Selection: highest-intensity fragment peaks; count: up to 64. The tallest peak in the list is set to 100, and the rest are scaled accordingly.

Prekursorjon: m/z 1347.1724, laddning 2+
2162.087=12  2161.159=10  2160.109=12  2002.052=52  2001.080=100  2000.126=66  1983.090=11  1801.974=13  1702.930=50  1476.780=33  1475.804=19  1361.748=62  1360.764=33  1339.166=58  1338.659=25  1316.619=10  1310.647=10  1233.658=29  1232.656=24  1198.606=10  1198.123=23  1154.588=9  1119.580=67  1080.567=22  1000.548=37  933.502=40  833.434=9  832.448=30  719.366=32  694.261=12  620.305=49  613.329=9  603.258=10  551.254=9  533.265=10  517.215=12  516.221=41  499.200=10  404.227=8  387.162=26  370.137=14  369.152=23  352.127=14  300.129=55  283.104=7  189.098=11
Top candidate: (cam)-NQSFC(cam)PTVNLDKLWTLVSEQTR, 0.70
Precursor neutral mass: 2692.330 Da
What each peak is: y9 at 1119.580, precursor-NH3^2+i at 1339.166, b2 at 300.129, y14 at 1702.930, y5 at 620.305, b4-H2O at 516.221, y8 at 933.502, y17^2 at 1000.548, y11 at 1360.764, y6 at 719.366, y7 at 832.448, y10+i at 1233.658, b3 at 387.162, precursor-NH3^2 at 1338.659, y10 at 1232.656, b3-H2O at 369.152, y18^2 at 1080.567, y12 at 1475.804, b3-NH3 at 370.137, y15 at 1801.974, y18 at 2160.109, b5 at 694.261, y17-NH3 at 1983.090, y4 at 533.265, y3 at 404.227, b2-NH3 at 283.104

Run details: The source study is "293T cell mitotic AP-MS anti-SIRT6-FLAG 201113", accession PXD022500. The sample was prepared from Homo sapiens. Sample details: strain: HEK293T; material: cells; treatment: paclitaxel (mitotic arrest); time: mitosis; medium: DMEM with 10% fetal bovine serum; extract: anti-FLAG immunoprecipitation, in-gel digest. Proteins were proteolysed with trypsin. MS/MS on Q Exactive HF, fragmentation by HCD.